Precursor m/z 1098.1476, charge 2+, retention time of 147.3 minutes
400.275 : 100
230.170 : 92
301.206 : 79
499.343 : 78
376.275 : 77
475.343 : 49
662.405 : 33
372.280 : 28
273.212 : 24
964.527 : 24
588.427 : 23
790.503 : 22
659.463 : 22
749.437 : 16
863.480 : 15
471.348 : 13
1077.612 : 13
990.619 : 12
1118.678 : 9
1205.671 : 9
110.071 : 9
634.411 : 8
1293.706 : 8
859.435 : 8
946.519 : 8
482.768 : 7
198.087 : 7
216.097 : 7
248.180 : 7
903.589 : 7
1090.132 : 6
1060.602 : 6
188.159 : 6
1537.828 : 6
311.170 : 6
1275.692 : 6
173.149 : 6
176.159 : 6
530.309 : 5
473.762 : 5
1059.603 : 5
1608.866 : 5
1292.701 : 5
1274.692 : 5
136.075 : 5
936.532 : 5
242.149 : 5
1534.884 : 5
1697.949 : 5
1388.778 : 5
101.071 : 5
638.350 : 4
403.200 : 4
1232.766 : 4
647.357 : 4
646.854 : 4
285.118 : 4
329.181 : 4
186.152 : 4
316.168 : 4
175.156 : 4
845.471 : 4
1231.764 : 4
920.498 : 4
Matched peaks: y1 +K(tmt) (376.275); y2 +V (475.343); y3 +I (588.427); y4 +A (659.463); y5 +M (790.503); y6 +I (903.589); y7 +S (990.619); y8 +Q (1118.678); y9 +I (1231.764); b1 +(tmt)-A (301.206); b2 +V (400.275); b3 +V (499.343); b4 +Y (662.405); b5 +S (749.437); b6 +N (863.480); b7 +T (964.527); b8 +I (1077.612); b9 +Q (1205.671); b10 +S (1292.701); b6-H2O (845.471); b7-H2O (946.519); b8-H2O (1059.603); b10-H2O (1274.692); a1 (273.212); a2 (372.280); a3 (471.348); a4 (634.411); a7 (936.532); int NT-H2O (198.087); int NT (216.097); int IQ (242.149); int NTI-H2O (311.170); int IMA (316.168); int NTI (329.181); int SIMA (403.200); Imm-Q (101.071); Imm-Y (136.075); whole tag (230.170); b8-H2O iso1 (1060.602); y9 iso1 (1232.766); b10-H2O iso1 (1275.692); b10 iso1 (1293.706)
Putative IDs:
  (tmt)-AVVYSNTIQSIMAIVK(tmt) - confident
Formula: C94[13C]8H173N21[15N]2O27S; Monoisotopic mass: 2194.2801 Da; Matched intensity: 88%; Bonds covered: 15 of 15; Protein match: Guanine nucleotide-binding protein G(i) subunit alpha-2 (Gnai2, P08752); Position in protein: 71-86; Neutral mass: 2194.281 Da; Order not shown by the fragments: none

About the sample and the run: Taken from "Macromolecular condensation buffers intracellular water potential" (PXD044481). Organism of origin: Mus musculus. Sample details: material: primary lung fibroblasts; tmt channels: control, hypoosmotic, hyperosmotic, low temperature, high temperature (duplicates) mixed in one run. The protease here was trypsin. Which instrument and fragmentation? Q Exactive and HCD.